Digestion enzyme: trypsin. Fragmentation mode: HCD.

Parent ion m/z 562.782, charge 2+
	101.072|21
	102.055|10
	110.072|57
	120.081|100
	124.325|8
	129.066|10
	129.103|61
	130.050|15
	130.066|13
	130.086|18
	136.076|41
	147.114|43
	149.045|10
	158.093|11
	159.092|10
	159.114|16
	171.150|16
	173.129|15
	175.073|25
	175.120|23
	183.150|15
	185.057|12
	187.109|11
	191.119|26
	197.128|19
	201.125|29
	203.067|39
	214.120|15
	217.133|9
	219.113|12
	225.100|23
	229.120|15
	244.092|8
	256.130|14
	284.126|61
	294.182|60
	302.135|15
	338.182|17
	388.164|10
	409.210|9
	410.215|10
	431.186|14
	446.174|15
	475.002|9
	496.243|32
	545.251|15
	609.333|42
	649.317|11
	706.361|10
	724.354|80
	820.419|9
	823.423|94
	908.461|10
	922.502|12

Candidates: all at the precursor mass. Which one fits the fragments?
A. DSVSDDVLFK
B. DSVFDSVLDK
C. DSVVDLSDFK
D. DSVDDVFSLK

C, DSVVDLSDFK.

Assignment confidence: firm
Fragment assignments:
| m/z | ion |
|---|---|
| 120.081 | imm(F) |
| 129.103 | y1-H2O |
| 130.086 | y1-NH3 |
| 147.114 | y1 |
| 159.114 | internal-SV-CO |
| 173.129 | internal-LS-CO |
| 175.073 | a2 |
| 185.057 | b2-H2O |
| 187.109 | internal-SV |
| 201.125 | internal-LS |
| 203.067 | b2 |
| 229.120 | internal-DL |
| 284.126 | b3-H2O |
| 294.182 | y2 |
| 302.135 | b3 |
| 409.210 | y3 |
| 496.243 | y4 |
| 609.333 | y5 |
| 724.354 | y6 |
| 823.423 | y7 |